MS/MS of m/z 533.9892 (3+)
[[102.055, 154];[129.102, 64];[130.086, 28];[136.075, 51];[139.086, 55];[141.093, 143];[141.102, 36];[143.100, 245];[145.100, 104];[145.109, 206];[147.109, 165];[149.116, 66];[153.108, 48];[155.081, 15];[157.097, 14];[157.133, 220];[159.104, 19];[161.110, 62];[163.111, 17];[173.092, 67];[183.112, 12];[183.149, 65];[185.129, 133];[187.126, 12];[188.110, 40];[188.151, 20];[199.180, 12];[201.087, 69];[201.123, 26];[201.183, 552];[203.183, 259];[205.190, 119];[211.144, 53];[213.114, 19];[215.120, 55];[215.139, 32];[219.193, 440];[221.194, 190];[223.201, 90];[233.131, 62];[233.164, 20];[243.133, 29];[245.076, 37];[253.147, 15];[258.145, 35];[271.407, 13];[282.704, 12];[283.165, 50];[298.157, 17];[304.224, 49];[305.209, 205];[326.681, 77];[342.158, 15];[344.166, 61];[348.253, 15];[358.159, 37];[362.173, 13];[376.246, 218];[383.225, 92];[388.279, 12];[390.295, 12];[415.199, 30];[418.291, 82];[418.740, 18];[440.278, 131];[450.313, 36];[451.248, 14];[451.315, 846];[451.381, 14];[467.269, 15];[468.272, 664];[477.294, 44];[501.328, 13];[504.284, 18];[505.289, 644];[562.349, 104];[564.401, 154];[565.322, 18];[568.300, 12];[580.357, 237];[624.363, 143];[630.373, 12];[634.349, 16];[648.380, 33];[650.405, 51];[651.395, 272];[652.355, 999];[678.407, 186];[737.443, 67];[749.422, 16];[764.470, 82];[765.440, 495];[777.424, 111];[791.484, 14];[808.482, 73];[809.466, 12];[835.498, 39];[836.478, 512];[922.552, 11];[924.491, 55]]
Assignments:
- 451.315: y1 +K(+304.21)
- 580.357: y2 +E
- 651.395: y3 +A
- 764.470: y4 +L
- 376.246: b1 +(+304.21)-A
- 505.289: b2 +E
- 652.355: b3 +F
- 765.440: b4 +L
- 836.478: b5 +A
- 562.349: y2-H2O
- 634.349: b3-H2O
- 348.253: a1
- 477.294: a2
- 624.363: a3
- 737.443: a4
- 808.482: a5
- 157.133: internal LA-CO
- 173.092: internal AE-CO
- 185.129: internal LA
- 201.087: internal AE
- 102.055: imm(E)
- 305.209: tag ion
Putative peptide: (+304.21)-AEFLALAEK(+304.21) (confidence 99%)
Mods: an iTRAQ 8-plex tag on the N-terminus and an iTRAQ 8-plex tag on K9; Molecular formula: C60[13C]14H122N16[15N]2O20; Calculated monoisotopic mass: 1598.9493 Da; Precursor error: -2.2 ppm; Share of listed intensity explained: 49%; Bond coverage: 8 of 8; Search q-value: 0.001; Source protein: Sulfate adenylyltransferase (sat, B0JW81); Residues: 26-34; Order not fixed by the main ion series: none

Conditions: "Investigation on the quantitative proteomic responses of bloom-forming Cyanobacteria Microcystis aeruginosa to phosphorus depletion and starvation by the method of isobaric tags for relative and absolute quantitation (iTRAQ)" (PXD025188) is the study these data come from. The sample under study is from Microcystis aeruginosa. The study asks how phosphorus limitation changes the proteome of the bloom-forming cyanobacterium Microcystis aeruginosa FACHB-905 and its microcystin production. Cultures were grown for 7 days at 5.4, 0.054 or 0 mg/L phosphorus, and biological replicates were combined in one 8-plex iTRAQ experiment. The runs are the 15 SCX fractions of that single labelled mixture. Recorded for this sample: strain: FACHB-905; material: cells; medium: BG-11 with varied phosphorus; time: 7 days; mixed conditions: phosphorus 5.4 mg/L (2 replicates), 0.054 mg/L (3 replicates), 0 mg/L (3 replicates); fraction: SCX fraction 6. Proteolysis: trypsin. The instrument in this experiment was Q Exactive HF; ions were fragmented by HCD.